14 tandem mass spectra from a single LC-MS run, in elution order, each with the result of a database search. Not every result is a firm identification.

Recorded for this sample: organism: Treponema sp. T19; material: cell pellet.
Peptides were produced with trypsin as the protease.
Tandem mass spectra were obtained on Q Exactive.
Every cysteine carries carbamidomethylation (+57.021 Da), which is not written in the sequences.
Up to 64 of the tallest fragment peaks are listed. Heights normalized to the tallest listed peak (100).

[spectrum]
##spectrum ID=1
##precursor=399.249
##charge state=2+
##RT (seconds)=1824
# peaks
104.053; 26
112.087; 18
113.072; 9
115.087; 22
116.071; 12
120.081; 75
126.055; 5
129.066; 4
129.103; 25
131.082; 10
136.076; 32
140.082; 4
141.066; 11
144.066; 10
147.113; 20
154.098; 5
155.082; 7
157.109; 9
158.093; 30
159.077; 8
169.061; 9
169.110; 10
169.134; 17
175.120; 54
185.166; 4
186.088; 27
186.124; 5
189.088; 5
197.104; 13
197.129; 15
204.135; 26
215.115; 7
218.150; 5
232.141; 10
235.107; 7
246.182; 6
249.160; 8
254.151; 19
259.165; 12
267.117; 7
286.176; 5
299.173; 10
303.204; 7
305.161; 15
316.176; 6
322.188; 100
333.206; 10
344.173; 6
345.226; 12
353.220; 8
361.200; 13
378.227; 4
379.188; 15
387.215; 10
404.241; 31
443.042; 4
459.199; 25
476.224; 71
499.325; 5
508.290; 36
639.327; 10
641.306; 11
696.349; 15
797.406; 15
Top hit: ANLVPVGK (confidence 70%); something unlisted (confidence 30%)
Interpreted peaks:
* 129.103 = y1-H2O
* 147.113 = y1
* 158.093 = a2
* 169.061 = b2-NH3
* 186.088 = b2
* 186.124 = y2-H2O
* 204.135 = y2
* 286.176 = y3-NH3
* 299.173 = b3
* 303.204 = y3
* 499.325 = y5

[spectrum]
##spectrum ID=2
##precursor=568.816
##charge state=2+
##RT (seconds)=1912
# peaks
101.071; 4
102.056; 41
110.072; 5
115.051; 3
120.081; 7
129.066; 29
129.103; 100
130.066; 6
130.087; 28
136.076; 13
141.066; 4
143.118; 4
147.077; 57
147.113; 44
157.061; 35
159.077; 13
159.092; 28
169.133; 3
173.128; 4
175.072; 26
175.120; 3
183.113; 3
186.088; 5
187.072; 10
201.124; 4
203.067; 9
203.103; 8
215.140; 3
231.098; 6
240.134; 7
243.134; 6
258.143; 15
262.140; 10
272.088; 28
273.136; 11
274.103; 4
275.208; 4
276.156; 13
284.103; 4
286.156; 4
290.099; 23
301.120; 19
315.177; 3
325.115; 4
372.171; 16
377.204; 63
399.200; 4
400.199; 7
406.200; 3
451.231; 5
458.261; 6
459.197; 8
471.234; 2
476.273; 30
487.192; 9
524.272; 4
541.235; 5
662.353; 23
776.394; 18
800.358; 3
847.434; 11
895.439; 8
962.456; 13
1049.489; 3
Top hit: LKELEYVDK (confidence 55%); something unlisted (confidence 45%)
Interpreted peaks:
* 102.056 = immonium E
* 129.103 = y1-H2O
* 130.087 = y1-NH3
* 136.076 = immonium Y
* 147.113 = y1
* 262.140 = y2
* 524.272 = y4
* 895.439 = y7

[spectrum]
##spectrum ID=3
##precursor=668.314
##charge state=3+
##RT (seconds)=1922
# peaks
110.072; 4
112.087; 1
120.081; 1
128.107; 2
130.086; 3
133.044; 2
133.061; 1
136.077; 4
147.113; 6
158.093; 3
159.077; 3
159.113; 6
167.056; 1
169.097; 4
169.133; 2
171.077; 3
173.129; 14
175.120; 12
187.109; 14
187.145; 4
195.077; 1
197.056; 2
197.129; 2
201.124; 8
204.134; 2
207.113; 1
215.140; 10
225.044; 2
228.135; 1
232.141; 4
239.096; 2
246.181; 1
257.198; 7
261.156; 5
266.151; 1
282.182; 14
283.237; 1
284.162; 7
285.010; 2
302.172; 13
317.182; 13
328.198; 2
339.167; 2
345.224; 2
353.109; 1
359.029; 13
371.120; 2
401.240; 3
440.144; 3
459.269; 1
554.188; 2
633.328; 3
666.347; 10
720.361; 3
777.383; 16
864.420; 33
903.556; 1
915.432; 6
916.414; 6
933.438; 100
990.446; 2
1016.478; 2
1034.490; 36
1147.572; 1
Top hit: unassigned

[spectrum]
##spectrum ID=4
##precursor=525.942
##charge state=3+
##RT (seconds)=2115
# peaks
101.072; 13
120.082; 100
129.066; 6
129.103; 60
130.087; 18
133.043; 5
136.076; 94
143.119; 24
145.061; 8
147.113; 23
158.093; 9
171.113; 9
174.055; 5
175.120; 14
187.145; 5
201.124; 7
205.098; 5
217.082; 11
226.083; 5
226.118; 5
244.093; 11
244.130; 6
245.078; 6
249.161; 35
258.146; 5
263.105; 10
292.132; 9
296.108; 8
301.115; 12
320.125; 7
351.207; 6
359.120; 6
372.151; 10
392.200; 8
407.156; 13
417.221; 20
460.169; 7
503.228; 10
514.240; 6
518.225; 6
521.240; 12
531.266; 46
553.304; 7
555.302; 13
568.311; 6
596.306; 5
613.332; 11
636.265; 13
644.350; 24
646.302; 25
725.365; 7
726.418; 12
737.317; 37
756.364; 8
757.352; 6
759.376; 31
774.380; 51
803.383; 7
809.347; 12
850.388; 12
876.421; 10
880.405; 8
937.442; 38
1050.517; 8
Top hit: LKDQGALLTDENMK (confidence 99%)
Share of listed intensity explained: 23%
Bond coverage: 7 of 13
Order taken from the database: L1-A6, N12-M13
Interpreted peaks:
* 101.072 = immonium Q
* 129.103 = y1-H2O
* 130.087 = y1-NH3
* 147.113 = y1
* 392.200 = y3
* 503.228 = y4-H2O
* 521.240 = y4
* 596.306 = b6-NH3
* 613.332 = b6
* 636.265 = y5
* 726.418 = b7
* 737.317 = y6
* 850.388 = y7
Probably mixed in: SGFDINGAGGR [z=2] - b2 145.061, y1 175.120, b3 292.132, b4 407.156, y5 417.221, y6 531.266, y7 644.350, y8 759.376

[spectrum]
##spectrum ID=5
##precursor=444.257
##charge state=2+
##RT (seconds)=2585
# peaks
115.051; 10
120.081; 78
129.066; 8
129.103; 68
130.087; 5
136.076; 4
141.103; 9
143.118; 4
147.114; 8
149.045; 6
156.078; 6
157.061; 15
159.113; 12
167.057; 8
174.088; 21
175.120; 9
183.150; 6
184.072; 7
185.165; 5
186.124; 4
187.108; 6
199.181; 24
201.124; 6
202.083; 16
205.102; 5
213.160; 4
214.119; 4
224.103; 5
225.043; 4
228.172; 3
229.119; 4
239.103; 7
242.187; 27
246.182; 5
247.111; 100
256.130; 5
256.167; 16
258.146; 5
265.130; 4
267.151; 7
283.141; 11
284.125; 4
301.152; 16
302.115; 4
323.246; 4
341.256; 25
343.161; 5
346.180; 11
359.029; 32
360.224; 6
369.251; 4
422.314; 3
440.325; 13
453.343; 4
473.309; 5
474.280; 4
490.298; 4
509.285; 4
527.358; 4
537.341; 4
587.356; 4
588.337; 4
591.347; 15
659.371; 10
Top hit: NVSNRAVK (confidence 30%); something unlisted (confidence 70%)
Interpreted peaks:
* 129.103 = y1-H2O
* 130.087 = y1-NH3
* 147.114 = y1
* 186.124 = a2
* 214.119 = b2
* 228.172 = y2-H2O
* 246.182 = y2
* 283.141 = b3-H2O
* 284.125 = b3-NH3
* 301.152 = b3

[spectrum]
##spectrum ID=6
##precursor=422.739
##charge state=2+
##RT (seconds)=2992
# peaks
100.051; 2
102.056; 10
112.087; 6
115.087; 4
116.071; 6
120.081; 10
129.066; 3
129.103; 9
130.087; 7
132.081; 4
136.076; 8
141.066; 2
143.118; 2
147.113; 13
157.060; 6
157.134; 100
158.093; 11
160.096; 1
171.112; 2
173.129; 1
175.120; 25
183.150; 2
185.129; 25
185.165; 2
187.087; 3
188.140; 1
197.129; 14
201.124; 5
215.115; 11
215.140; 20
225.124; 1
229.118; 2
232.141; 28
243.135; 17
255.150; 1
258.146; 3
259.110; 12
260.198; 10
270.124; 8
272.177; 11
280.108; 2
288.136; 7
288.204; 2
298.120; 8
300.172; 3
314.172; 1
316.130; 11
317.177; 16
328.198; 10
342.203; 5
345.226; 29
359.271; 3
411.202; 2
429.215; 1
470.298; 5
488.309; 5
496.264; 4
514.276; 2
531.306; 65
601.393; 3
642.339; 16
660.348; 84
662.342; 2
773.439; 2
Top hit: ALEGWLR (confidence 60%); ALEWGLR (confidence 10%); something unlisted (confidence 30%)
Interpreted peaks, assuming the first:
* 102.056 = immonium E
* 112.087 = immonium R-NH3
* 157.134 = a2
* 158.093 = y1-NH3
* 175.120 = y1
* 185.129 = b2
* 215.140 = int(LE-CO)
* 225.124 = int(LE-H2O)
* 243.135 = int(LE)
* 272.177 = int(WL-CO)
* 288.204 = y2
* 300.172 = int(WL)
* 314.172 = b3
* 514.276 = y4-NH3
* 531.306 = y4
* 642.339 = y5-H2O
* 660.348 = y5
* 773.439 = y6

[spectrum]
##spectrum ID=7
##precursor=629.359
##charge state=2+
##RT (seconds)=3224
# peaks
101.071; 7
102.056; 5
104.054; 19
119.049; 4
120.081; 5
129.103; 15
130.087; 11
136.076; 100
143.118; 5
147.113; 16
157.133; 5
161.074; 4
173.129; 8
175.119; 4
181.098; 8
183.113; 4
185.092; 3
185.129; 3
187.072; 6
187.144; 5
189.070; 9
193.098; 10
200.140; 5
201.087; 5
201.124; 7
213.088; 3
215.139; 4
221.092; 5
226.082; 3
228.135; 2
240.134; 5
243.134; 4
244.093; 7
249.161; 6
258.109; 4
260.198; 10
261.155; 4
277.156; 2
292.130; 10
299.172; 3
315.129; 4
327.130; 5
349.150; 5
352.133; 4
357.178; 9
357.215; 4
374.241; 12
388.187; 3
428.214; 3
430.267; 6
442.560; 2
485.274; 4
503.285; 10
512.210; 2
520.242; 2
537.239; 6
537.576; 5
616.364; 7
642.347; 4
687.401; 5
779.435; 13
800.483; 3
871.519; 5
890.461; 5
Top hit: IETNLAERRR (confidence 65%); DIVAKEVENLK (confidence 15%); something unlisted (confidence 20%)
Interpreted peaks, assuming the first:
* 102.056 = immonium E
* 175.119 = y1
* 215.139 = a2
* 243.134 = b2
* 616.364 = y4
* 642.347 = b6
* 687.401 = y5
* 800.483 = y6

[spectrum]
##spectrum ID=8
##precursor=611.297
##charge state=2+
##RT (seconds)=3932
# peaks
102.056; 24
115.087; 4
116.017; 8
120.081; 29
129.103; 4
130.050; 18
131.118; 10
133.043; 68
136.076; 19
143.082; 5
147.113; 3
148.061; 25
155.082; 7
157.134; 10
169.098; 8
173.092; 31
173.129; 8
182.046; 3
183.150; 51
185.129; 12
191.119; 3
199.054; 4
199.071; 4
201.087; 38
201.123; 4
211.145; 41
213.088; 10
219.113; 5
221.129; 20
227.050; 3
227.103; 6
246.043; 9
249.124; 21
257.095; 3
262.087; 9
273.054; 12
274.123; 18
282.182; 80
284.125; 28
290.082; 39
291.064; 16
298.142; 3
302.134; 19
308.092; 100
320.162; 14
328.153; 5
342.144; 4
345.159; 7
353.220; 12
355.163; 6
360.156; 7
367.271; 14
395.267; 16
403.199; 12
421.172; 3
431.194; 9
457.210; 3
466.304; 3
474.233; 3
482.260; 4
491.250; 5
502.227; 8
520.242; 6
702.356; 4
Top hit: AETFAPIALCE (confidence 90%)
Share of listed intensity explained: 59%
Bond coverage: 6 of 10
Order taken from the database: A1-E2, F4-A5, P6-A8
Interpreted peaks:
* 102.056 = immonium E
* 120.081 = immonium F
* 130.050 = y1-H2O
* 133.043 = immonium C(cam)
* 148.061 = y1
* 173.092 = a2
* 201.087 = b2
* 282.182 = int(API)
* 284.125 = b3-H2O
* 290.082 = y2-H2O
* 302.134 = b3
* 308.092 = y2
* 320.162 = int(TFA)
* 345.159 = int(ALC)
* 353.220 = int(APIA)
* 395.267 = int(PIAL)
* 421.172 = y3
* 431.194 = b4-H2O
* 502.227 = b5-H2O
* 520.242 = b5
* 702.356 = y6

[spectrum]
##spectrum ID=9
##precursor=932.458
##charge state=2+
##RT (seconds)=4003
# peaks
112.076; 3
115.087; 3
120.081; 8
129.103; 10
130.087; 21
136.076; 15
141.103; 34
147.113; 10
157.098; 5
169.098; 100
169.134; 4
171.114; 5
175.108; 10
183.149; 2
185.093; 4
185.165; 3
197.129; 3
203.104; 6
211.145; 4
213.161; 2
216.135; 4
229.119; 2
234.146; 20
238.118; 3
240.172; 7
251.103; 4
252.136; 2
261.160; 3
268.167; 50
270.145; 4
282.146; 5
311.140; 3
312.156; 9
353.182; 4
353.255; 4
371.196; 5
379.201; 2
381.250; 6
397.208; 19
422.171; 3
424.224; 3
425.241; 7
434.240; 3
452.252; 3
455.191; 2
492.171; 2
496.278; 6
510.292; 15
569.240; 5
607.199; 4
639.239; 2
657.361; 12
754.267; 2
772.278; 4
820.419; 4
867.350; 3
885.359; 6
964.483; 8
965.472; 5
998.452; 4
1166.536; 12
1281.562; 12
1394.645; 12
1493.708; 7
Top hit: unknown

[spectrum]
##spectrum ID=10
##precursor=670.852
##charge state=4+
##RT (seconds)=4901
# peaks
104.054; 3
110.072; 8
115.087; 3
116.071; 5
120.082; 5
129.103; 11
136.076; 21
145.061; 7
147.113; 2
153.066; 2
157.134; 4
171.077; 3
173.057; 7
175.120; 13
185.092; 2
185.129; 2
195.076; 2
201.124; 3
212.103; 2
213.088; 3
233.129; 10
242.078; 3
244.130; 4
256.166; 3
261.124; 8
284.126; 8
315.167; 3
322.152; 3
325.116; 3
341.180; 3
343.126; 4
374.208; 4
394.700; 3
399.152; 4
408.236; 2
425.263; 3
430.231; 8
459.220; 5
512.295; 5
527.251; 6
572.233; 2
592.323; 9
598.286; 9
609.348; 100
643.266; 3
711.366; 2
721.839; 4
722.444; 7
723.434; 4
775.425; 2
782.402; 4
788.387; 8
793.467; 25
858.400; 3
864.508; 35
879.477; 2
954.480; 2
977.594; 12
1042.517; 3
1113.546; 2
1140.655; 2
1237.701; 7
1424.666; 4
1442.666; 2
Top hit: no reliable match

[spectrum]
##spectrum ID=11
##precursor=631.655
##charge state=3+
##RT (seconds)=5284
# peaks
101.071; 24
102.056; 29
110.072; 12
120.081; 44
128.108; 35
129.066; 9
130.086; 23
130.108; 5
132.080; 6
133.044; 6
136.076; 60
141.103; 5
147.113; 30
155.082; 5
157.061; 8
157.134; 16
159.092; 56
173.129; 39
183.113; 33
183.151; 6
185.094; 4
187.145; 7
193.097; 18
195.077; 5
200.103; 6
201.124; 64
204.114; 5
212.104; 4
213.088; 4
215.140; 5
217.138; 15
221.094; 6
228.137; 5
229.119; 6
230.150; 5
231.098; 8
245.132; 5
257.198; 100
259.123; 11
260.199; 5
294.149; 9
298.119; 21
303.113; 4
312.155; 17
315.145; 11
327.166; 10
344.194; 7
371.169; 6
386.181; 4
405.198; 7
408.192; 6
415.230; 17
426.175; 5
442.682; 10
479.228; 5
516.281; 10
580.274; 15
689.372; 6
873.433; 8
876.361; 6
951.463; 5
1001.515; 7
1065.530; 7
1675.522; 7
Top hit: no peptide assigned

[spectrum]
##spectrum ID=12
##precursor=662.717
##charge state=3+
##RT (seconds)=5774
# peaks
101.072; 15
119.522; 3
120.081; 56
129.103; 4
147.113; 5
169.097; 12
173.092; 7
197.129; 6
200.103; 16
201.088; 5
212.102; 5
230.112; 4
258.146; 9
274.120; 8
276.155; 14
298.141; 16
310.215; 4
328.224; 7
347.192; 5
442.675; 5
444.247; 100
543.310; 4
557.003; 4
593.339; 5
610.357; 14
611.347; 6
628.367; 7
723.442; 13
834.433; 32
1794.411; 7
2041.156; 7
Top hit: QTALITLLAQVGSFVPAEK (confidence 90%)
Share of listed intensity explained: 90%
Bond coverage: 8 of 18
Order taken from the database: Q1-T2, A3-T6, L7-V11, G12-F14
Interpreted peaks:
* 101.072 = a1
* 120.081 = immonium F
* 129.103 = y1-H2O
* 147.113 = y1
* 169.097 = int(PA)
* 173.092 = int(TA)
* 197.129 = int(VP)
* 200.103 = int(AQ)
* 201.088 = int(AE)
* 212.102 = b2-H2O
* 230.112 = b2
* 258.146 = y2-H2O
* 276.155 = y2
* 298.141 = int(PAE)
* 310.215 = int(LIT-H2O)
* 328.224 = int(LIT)
* 347.192 = y3
* 444.247 = y4
* 543.310 = y5
* 610.357 = b6-H2O
* 611.347 = b6-NH3
* 628.367 = b6
* 723.442 = b7-H2O
* 834.433 = y8

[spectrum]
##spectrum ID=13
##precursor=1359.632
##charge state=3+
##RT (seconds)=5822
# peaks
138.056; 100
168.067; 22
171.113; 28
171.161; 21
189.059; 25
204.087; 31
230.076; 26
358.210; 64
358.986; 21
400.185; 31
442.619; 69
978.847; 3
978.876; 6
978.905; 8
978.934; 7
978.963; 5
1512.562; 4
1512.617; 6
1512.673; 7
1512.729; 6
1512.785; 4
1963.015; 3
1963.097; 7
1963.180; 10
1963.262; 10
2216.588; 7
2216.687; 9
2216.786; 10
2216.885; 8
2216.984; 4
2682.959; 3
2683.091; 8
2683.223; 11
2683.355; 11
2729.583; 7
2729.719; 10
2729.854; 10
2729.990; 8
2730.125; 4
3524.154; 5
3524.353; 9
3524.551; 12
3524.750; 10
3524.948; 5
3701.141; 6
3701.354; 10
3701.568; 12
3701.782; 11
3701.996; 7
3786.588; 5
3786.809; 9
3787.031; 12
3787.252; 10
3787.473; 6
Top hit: unidentified

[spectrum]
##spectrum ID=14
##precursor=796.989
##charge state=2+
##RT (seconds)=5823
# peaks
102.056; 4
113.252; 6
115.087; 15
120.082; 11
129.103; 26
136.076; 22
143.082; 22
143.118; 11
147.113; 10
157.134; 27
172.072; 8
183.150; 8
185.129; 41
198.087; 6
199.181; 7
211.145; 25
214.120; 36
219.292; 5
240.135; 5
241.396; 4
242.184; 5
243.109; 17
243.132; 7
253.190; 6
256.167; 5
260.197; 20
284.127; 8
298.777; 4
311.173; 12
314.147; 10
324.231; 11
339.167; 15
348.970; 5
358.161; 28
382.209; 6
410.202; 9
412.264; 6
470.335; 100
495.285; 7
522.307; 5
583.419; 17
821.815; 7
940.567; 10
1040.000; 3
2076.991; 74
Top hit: IAANGILEDILPLLK (confidence 95%)
Share of listed intensity explained: 49%
Bond coverage: 7 of 14
Order taken from the database: I1-A2, N4-L7, E8-I10, P12-L13
Interpreted peaks:
* 102.056 = immonium E
* 129.103 = y1-H2O
* 147.113 = y1
* 157.134 = a2
* 185.129 = b2
* 242.184 = y2-H2O
* 243.109 = int(ANG)
* 256.167 = b3
* 260.197 = y2
* 314.147 = int(AANG)
* 324.231 = int(ILP)
* 358.161 = int(LED)
* 410.202 = b5-NH3
* 470.335 = y4
* 522.307 = b6-H2O
* 583.419 = y5
* 940.567 = y8